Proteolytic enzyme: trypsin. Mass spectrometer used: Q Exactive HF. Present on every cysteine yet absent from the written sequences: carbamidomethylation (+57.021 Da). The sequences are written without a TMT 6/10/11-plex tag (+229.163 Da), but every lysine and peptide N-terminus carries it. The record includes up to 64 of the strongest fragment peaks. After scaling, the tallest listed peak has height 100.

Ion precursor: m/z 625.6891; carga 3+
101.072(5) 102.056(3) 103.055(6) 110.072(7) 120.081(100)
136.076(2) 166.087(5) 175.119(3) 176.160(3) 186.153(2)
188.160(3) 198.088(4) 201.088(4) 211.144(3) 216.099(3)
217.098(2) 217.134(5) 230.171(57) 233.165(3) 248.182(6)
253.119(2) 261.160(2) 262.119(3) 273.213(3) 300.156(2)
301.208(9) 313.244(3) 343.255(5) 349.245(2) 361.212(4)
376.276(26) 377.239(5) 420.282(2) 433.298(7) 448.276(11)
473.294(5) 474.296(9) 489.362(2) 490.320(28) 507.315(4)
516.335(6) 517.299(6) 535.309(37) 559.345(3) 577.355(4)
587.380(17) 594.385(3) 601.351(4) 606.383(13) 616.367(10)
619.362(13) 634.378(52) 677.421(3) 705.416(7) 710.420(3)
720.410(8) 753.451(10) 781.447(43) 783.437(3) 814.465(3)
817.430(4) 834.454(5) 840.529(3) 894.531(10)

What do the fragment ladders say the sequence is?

Precursor m/z 625.6891 at 3+ works out to 1874.045 Da neutral mass.

y series, read from the C-terminus, beginning at water plus a proton (19.018):
y1 376.276: +357.258 = K(+229.16)
y2 490.320: +114.044 = N
y3 619.362: +129.042 = E
y4 720.410: +101.048 = T
y5 834.454: +114.044 = N
Step from the last y ion to MH+: 1040.60 = an unassigned stretch

b ions read from the N-terminal end; the starting point is a proton (1.007):
b1 301.208: +300.201 = A with the terminal +229.16
b2 448.276: +147.068 = F
b3 535.309: +87.033 = S
b4 634.378: +99.069 = V
b5 781.447: +147.069 = F
b6 894.531: +113.084 = L/I

Given the precursor mass, the b ion at 894.531 and the y ion at 834.454 break bonds that are 147.08 apart: F

The matched peptide is AFSVFLFNTENK, calculated mass 1874.034 Da. The ladders do not distinguish L from I.

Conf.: high, 99%
Marked peaks:
120.081 → Imm-F
230.171 → intact tag
634.378 → b4
781.447 → b5
535.309 → b3
490.320 → y2
376.276 → y1
606.383 → a4
619.362 → y3
448.276 → b2
894.531 → b6
616.367 → b4-H2O
753.451 → a5
301.208 → b1
720.410 → y4
517.299 → b3-H2O
834.454 → y5
473.294 → y2-NH3
507.315 → a3
601.351 → y3-H2O
198.088 → internal-NT-H2O
817.430 → y5-NH3
273.213 → a1
233.165 → internal-FL-CO
262.119 → internal-FN
216.099 → internal-NT
102.056 → Imm-E
261.160 → internal-FL
420.282 → a2